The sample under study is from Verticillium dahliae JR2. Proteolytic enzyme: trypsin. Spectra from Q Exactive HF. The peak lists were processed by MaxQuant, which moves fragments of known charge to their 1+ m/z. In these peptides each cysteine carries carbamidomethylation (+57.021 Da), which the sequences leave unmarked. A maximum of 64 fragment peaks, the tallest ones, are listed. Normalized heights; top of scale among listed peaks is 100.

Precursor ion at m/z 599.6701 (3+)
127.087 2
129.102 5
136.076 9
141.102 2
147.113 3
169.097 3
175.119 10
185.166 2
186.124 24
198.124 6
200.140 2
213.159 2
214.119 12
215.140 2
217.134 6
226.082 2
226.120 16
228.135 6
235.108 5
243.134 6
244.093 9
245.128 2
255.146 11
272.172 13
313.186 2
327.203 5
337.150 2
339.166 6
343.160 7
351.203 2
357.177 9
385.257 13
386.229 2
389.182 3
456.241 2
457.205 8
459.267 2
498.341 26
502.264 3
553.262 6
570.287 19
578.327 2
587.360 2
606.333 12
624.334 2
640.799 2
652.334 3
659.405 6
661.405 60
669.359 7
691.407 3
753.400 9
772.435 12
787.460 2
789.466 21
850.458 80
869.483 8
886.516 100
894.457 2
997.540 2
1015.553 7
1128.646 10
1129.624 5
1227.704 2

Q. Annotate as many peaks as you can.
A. y1 +R (175.119) | y2 +P (272.172) | y3 +L (385.257) | y4 +I (498.341) | y5 +Y (661.405) | y6 +Q (789.466) | y7 +P (886.516) | y8 +E (1015.553) | y9 +L (1128.646) | y10 +V (1227.704) | b2 +NV (214.119) | b3 +E (343.160) | b4 +N (457.205) | b5 +L (570.287) | b6 +V (669.359) | y2-17 (255.146) | y6-17 (772.435) | y7-17 (869.483) | y8-18 (997.540) | b5-17 (553.262) | b6-17 (652.334) | b8-17 (894.457) | a2 (186.124) | int LV-28 (185.166) | int PQ-28 (198.124) | int NL-28 (200.140) | int LV (213.159) | int LE-28 (215.140) | int EN-18 (226.082) | int PQ (226.120) | int NL (228.135) | int LE (243.134) | int EN (244.093) | int NLV (327.203) | int ENL-18 (339.166) | int ENL (357.177) | int PQY (389.182) | int PQYI (502.264) | imm Y (136.076)

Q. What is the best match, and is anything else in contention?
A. NVENLVLEPQYILPR
Assignment confidence: almost certain, 99%
Could also be: none in contention

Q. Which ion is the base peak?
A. The peak at m/z 886.516 comes from y7, that is, the last 7 residues (PQYILPR), charge 1+.

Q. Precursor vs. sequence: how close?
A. With a calculated m/z of 599.6684, the error comes to +2.9 ppm.

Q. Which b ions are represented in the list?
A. b2, b3, b4, b5 and b6.

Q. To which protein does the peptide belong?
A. K Homology domain-containing protein (VDGE_05524, A0A444RT57), residues 126 to 140; number of other genes with the same peptide: 1.